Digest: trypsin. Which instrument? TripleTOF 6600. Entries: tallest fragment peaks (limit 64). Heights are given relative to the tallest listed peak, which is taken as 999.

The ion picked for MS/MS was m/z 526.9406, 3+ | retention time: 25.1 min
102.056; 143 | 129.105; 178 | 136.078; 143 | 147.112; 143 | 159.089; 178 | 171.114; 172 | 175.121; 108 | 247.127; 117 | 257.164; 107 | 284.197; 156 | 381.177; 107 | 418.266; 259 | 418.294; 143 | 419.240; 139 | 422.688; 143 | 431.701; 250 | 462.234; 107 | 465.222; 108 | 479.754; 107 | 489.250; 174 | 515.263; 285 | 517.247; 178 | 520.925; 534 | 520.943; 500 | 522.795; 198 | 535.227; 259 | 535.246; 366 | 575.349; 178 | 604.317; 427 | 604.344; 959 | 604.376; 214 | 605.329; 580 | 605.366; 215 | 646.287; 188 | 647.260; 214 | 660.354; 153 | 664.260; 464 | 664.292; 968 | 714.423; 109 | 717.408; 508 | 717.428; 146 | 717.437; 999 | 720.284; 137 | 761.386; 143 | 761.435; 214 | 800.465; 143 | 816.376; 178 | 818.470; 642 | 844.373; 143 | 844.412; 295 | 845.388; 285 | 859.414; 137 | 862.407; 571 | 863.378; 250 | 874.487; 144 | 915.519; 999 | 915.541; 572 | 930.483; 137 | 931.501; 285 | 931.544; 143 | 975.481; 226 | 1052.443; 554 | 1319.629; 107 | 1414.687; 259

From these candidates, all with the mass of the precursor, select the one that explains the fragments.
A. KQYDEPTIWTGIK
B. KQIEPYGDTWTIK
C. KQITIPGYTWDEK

The peptide is KQYDEPTIWTGIK (A).

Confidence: 99%
Fragment ions: imm. E (102.056), imm. Y (136.078), y1 (147.112), imm. W (159.089), internal GI (171.114), b2 (257.164), b6(2+) (381.177), y4 (418.266), b7-18(2+) (422.688), b7(2+) (431.701), b4-18 (517.247), precursor-18(3+) (520.943), y9(2+) (522.795), b4 (535.246), y5 (604.344), b5-18 (646.287), b5-17 (647.260), b5 (664.292), y6 (717.428), y7-18 (800.465), y7 (818.470), b7-18 (844.373), b7 (862.407), y8 (915.519), b8 (975.481), b11 (1319.629), b12-18 (1414.687)